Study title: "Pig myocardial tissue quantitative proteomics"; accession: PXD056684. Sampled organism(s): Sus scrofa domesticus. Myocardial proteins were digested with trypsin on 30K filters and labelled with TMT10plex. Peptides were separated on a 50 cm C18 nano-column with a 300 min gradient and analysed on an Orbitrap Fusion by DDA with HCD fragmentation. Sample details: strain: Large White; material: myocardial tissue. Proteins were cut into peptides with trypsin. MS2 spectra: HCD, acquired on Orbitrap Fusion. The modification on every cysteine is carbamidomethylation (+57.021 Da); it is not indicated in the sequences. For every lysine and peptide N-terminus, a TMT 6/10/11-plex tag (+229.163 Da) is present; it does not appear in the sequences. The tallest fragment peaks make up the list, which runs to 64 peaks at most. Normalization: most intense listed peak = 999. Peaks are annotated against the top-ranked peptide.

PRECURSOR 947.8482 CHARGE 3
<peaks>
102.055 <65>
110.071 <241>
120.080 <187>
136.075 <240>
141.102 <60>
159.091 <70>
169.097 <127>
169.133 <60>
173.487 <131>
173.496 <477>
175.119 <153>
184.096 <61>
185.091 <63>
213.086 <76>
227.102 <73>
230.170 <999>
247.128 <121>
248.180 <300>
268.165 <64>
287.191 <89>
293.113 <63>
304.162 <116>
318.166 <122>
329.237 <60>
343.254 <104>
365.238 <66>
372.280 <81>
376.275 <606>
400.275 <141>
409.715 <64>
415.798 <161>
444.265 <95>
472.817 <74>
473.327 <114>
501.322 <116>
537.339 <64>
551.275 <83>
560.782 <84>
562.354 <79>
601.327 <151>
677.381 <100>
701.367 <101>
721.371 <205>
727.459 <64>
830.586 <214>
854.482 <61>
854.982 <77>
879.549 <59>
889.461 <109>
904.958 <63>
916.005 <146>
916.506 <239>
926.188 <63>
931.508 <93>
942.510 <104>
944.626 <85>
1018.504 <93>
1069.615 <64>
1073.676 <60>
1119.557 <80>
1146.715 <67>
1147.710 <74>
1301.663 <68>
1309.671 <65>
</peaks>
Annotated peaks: 376.275: y1 +K; 830.586: y3 +PK; 415.798: y3++; 944.626: y4 +N; 472.817: y4++; 1073.676: y5 +E; 537.339: y5++; 287.191: b1 +G; 400.275: b2 +I; 501.322: b3 +T; 889.461: b6 +W[+15.9949]GE; 1018.504: b7 +E; 1119.557: b8 +T; 372.280: a2; 473.327: a3; 102.055: imm E; 136.075: imm Y; 159.091: imm W; 230.170: whole tag
Peptide: GITW[+15.9949]GEETLMEYLENPKK (fairly high)
PTMs: oxidation on W4
Chemical formula: C120[13C]12H208N25[15N]3O38S
Theoretical neutral mass: 2840.5239 Da
Error: -0.4 ppm
Backbone bonds with an ion: 10 of 17
Neutral mass: 2840.523 Da